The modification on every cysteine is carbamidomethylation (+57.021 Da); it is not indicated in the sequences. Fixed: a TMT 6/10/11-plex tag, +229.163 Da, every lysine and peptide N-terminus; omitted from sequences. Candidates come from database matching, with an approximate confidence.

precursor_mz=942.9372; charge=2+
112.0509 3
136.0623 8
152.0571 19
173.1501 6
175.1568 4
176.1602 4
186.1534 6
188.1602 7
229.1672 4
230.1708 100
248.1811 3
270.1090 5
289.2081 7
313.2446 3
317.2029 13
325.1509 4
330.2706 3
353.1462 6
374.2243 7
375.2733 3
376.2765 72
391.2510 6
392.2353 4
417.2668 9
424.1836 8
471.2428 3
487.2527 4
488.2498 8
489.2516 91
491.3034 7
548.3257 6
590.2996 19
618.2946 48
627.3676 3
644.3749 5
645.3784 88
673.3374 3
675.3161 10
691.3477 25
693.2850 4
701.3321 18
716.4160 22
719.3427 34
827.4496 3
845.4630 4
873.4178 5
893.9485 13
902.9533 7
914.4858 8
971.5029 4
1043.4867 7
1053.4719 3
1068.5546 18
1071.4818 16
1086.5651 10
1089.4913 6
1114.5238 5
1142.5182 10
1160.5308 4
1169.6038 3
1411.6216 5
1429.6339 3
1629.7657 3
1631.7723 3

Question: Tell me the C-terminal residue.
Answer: Lysine, symbol K.

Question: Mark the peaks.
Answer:
cleaved tag	230.17
b3	489.25
y4	645.38
y1	376.28
b4	618.29
b5	719.34
a5	691.35
y5	716.42
a4	590.30
y9-H3PO4	1068.55
b5-H2O	701.33
b9-H3PO4	1071.48
b1	317.20
prec-H3PO4^2	893.95
b10-H3PO4	1142.52
y7-H3PO4	914.49
a1	289.21
b2	374.22
y2	491.30
y3	548.33
b7	873.42
b13-H3PO4	1411.62
internal-PGD	270.11
y8-H3PO4	971.50
y6	845.46
y6-H2O	827.45
y4-H2O	627.37
y10-H3PO4	1169.60
b3-H2O	471.24

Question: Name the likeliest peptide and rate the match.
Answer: SGDETPGS[Phospho]EAPGDK (0.99)

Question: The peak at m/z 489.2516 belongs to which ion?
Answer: m/z 489.2516 is assigned as b3, that is, the first 3 residues (SGD), charge 1+.

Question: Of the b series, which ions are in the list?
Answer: b1, b2, b3, b4, b5 and b7.